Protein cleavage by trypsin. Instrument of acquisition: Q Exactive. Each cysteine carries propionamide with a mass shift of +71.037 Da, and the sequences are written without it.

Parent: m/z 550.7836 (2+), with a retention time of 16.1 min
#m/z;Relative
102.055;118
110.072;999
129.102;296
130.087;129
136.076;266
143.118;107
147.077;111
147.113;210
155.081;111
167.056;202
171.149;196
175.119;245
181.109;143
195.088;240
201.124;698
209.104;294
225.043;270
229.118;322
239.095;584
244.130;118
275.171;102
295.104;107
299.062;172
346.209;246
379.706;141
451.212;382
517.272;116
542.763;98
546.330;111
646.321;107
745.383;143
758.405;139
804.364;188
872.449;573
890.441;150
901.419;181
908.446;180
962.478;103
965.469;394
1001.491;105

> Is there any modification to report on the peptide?
No, nothing to report.

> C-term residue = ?
Lysine, written K.

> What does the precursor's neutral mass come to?
The m/z less the proton mass (1.00728), all multiplied by 2, is 1099.553 Da.

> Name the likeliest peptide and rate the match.
1) VEGGPDTVAQK: 99%

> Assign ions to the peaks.
201.124,a2
872.449,y9
229.118,b2
129.102,y1-H2O
346.209,y3
147.113,y1
379.706,y7++
758.405,y7
130.087,y1-NH3
102.055,immonium E
546.330,y5
1001.491,y10
275.171,y2

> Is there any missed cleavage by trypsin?
There are none.

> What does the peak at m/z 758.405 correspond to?
m/z: 758.405 | Ion: y7 | Description: the last 7 residues (PDTVAQK), charge 1+